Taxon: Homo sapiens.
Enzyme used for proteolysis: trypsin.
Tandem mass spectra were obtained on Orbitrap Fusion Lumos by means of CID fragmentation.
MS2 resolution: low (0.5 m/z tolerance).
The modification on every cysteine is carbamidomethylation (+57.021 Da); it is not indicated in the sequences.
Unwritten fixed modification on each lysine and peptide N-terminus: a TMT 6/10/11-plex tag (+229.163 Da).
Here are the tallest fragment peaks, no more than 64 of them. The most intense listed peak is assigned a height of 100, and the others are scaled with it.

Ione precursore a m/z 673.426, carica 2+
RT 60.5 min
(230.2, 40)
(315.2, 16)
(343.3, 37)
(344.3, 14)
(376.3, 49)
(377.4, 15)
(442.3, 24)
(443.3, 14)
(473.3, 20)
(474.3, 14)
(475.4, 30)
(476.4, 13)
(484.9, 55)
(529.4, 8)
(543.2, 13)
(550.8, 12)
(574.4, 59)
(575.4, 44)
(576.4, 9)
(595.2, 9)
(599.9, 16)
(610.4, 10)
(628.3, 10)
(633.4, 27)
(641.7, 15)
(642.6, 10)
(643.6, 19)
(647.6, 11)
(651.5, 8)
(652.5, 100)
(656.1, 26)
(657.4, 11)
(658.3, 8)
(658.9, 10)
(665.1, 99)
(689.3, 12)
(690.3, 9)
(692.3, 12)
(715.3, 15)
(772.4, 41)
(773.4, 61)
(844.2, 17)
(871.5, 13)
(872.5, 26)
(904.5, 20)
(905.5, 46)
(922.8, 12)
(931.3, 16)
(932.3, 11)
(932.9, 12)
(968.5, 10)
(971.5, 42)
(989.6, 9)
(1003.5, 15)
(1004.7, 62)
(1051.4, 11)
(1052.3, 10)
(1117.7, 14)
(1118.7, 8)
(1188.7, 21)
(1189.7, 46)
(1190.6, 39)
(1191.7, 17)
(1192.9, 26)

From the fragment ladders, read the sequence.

From precursor m/z 673.426 and charge 2+, the neutral mass comes to 1344.837 Da.

In the y series, reading runs from the C-terminus and begins at water plus a proton (19.018):
y1 376.3: +357.3 = K(+229.16)
y2 475.4: +99.1 = V
y3 574.4: +99.0 = V
y4 689.3: +114.9 = D
y6 904.5: +215.2 = a gap that could be N + T, or Q + S
y7 1003.5: +99.0 = V
Taking the last y ion from MH+ leaves 342.3 = L/I with the terminal +229.16

b ladder from the N-terminus, baseline proton = 1.007:
b1 343.3: +342.3 = L/I with the terminal +229.16
b2 442.3: +99.0 = V
b3 529.4: +87.1 = S
b5 772.4: +243.0 = a gap that could be D + Q, or E + N, or G + W, or R + S
b6 871.5: +99.1 = V
MH+ minus water minus the last b ion: 456.3 = a gap that could be K(+229.16) + V

Given the precursor mass, the b ion at 529.4 and the y ion at 689.3 break bonds that are 128.2 apart: Q

The spectrum is assigned to IVSQDVVK, calculated mass 1344.838 Da. The mass differences alone cannot distinguish L from I.

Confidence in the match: firm
Labelled peaks:
| m/z | ion |
|---|---|
| 376.3 | y1 |
| 475.4 | y2 |
| 574.4 | y3 |
| 689.3 | y4 |
| 904.5 | y6 |
| 1003.5 | y7 |
| 343.3 | b1 |
| 442.3 | b2 |
| 529.4 | b3 |
| 772.4 | b5 |
| 871.5 | b6 |
| 315.2 | a1 |
| 377.4 | y1 M+1 |
| 476.4 | y2 M+1 |